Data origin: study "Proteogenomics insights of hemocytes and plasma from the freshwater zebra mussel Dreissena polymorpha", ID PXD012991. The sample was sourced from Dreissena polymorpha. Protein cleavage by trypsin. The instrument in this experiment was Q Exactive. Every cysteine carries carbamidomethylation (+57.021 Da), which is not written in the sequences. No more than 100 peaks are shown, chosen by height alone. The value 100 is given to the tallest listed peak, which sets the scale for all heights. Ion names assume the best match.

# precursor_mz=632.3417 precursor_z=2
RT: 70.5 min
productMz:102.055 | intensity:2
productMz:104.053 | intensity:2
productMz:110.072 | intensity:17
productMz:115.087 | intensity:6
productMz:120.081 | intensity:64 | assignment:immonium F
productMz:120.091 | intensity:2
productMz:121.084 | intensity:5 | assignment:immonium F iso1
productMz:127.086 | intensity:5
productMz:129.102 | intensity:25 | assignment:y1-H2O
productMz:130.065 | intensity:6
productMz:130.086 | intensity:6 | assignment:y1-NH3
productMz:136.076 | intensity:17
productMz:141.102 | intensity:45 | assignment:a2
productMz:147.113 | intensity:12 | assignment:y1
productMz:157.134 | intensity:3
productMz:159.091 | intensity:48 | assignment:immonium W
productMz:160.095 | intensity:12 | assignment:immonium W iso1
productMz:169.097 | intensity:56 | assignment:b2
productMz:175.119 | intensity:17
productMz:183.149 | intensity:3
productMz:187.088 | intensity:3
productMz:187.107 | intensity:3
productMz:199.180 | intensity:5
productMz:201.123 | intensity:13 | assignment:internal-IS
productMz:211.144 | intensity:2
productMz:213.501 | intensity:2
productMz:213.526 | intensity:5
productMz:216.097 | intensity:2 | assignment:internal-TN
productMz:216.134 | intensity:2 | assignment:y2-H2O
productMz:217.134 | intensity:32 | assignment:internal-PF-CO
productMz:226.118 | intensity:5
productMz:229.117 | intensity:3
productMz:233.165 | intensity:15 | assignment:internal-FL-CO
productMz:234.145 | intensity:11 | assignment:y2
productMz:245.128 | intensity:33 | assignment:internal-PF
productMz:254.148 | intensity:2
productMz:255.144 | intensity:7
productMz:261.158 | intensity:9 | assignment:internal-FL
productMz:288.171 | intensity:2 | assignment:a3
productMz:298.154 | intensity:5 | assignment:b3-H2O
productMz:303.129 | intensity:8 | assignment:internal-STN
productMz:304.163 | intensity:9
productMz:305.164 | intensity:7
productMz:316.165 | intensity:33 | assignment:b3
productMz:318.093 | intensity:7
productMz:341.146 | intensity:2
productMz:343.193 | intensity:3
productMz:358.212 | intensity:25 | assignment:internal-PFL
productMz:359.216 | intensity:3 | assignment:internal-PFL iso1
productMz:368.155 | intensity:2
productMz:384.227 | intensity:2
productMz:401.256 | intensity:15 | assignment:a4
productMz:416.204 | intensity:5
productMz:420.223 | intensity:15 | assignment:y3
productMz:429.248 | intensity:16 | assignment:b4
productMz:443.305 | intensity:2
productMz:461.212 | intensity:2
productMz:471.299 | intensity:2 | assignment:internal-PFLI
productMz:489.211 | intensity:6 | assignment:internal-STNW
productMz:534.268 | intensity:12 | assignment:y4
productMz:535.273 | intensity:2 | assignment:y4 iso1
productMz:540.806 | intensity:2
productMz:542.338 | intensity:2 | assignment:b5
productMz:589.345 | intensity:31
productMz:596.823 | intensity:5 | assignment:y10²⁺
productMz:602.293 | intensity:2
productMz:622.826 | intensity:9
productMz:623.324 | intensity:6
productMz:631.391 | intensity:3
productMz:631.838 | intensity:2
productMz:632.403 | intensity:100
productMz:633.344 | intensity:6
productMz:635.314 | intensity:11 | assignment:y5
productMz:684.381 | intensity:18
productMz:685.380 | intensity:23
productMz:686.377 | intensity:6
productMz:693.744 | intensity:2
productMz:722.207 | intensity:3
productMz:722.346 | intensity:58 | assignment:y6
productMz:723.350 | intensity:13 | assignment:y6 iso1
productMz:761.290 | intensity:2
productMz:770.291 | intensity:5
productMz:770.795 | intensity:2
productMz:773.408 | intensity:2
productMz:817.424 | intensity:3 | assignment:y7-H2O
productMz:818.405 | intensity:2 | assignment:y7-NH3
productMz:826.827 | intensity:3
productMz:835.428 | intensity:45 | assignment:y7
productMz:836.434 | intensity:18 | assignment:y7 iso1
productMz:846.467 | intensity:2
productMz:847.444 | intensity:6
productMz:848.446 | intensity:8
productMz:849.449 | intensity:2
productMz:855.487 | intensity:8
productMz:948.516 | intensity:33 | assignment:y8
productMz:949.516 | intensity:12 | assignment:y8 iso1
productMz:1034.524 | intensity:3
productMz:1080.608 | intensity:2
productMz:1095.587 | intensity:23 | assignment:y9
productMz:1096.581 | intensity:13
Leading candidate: APFLISTNWSK, 99%
Calculated mass: 1262.6659 Da
Error: +2.3 ppm
Protein: P-type domain-containing protein (DPMN_025947, A0A9D4LRZ4)
Protein positions: 278-288
Measured neutral mass: 1262.669 Da
Order not fixed by the main ion series: none